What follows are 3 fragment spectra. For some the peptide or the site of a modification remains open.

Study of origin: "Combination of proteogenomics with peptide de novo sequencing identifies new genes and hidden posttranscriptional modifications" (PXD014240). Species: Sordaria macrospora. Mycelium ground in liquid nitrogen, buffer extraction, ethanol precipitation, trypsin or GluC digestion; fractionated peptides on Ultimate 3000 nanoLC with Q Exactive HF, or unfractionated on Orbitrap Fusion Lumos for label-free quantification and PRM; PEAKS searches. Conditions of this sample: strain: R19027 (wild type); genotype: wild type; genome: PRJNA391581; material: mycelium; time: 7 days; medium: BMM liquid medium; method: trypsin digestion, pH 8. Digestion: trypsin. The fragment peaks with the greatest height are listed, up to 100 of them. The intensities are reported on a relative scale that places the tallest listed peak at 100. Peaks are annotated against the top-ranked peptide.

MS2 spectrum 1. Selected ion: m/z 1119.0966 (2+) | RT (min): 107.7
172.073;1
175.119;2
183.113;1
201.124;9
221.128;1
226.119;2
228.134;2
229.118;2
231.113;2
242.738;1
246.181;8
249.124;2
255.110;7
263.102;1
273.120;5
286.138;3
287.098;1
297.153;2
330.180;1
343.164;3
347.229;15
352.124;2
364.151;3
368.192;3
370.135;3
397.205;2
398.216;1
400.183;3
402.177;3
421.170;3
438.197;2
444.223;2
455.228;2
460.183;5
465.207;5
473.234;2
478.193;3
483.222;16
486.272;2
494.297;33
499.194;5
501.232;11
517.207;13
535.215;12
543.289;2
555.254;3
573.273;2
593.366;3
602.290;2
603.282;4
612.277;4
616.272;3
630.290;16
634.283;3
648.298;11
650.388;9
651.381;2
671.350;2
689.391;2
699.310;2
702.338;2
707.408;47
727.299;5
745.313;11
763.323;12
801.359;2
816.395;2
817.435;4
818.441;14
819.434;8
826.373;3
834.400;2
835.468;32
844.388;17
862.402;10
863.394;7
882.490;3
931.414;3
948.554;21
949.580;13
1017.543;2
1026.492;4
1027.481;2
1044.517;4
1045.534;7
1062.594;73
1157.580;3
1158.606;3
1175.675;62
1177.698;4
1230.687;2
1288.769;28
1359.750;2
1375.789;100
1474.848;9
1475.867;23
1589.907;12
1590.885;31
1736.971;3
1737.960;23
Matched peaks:
246.18 y2
347.23 y3
494.30 y4
593.37 y5
650.39 y6
707.41 y7
835.47 y8
948.55 y9
1062.59 y10
1175.68 y11
1288.77 y12
1375.79 y13
1474.85 y14
1589.91 y15
1736.97 y16
229.12 b2
286.14 b3
343.16 b4
400.18 b5
501.23 b6
648.30 b7
763.32 b8
862.40 b9
689.39 y7-H2O
818.44 y8-NH3
483.22 b6-H2O
630.29 b7-H2O
745.31 b8-H2O
844.39 b9-H2O
931.41 b10-H2O
1157.58 b12-H2O
201.12 a2
473.23 a6
834.40 a9
172.07 int(GGG)
221.13 int(TF-CO)
228.13 int(LN)
231.11 int(TF-H2O)
249.12 int(TF)
263.10 int(FD)
273.12 int(GGGT)
364.15 int(TFD)
421.17 int(GTFD)
Shortlist:
#1 DLGGGTFDVSLLNIQGGVFTVK, probability 0.99
Elemental formula: C101H161N25O32
Monoisotopic mass: 2236.1739 Da
Matched intensity: 70%
Protein: non-chaperonin molecular chaperone ATPase (SMACR_04972, A0A8S8ZGD3)

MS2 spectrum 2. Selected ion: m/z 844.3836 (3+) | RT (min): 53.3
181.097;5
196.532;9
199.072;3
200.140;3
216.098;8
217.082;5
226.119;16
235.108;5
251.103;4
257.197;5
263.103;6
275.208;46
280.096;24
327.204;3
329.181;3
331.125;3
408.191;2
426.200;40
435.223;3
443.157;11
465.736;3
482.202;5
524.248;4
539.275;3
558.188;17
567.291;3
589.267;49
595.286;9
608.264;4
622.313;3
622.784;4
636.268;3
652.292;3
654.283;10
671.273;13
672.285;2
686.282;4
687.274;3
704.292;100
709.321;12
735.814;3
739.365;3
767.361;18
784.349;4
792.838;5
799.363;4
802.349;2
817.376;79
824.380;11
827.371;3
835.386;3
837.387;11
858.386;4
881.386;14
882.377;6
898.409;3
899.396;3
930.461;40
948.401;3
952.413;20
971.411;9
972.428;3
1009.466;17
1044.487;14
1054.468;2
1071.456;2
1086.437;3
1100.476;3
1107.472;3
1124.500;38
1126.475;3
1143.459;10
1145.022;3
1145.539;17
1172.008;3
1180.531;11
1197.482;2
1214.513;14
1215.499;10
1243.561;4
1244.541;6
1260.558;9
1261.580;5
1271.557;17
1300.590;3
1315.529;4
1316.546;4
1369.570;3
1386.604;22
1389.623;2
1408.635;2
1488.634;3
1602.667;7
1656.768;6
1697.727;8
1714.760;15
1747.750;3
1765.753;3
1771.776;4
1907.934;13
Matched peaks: no ion series assigned
Shortlist: none found

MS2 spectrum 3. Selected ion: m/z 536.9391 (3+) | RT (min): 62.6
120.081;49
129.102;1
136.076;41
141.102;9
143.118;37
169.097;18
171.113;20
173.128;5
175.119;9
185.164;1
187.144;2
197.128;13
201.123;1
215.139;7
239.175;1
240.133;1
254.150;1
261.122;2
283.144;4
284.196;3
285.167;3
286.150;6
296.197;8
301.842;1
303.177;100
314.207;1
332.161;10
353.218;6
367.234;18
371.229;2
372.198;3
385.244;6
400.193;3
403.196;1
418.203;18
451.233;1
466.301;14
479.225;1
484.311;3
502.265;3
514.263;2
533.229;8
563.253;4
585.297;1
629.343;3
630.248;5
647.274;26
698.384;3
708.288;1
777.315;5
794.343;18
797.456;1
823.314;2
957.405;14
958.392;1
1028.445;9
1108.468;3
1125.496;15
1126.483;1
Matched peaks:
175.12 y1
303.18 y2
418.20 y3
533.23 y4
647.27 y5
794.34 y6
957.41 y7
1028.45 y8
1125.50 y9
563.25 y9++
171.11 b2
284.20 b3
385.24 b4
484.31 b5
285.17 y2-H2O
286.15 y2-NH3
400.19 y3-H2O
630.25 y5-NH3
777.32 y6-NH3
1108.47 y9-NH3
367.23 b4-H2O
466.30 b5-H2O
797.46 b8-H2O
143.12 a2
141.10 int(PA-CO)
169.10 int(PA)
173.13 int(TV-CO)
187.14 int(IT-CO)
197.13 int(VP)
201.12 int(TV)
215.14 int(IT)
296.20 int(VIT-H2O)
314.21 int(VIT)
332.16 int(PAY)
479.23 int(PAYF)
120.08 immonium F
136.08 immonium Y
Shortlist:
#1 AVITVPAYFNDN(+0.98)QR, probability 0.99
Elemental formula: C72H109N19O23
Monoisotopic mass: 1607.7944 Da
Matched intensity: 92%
Protein: non-chaperonin molecular chaperone ATPase (SMACR_04972, A0A8S8ZGD3)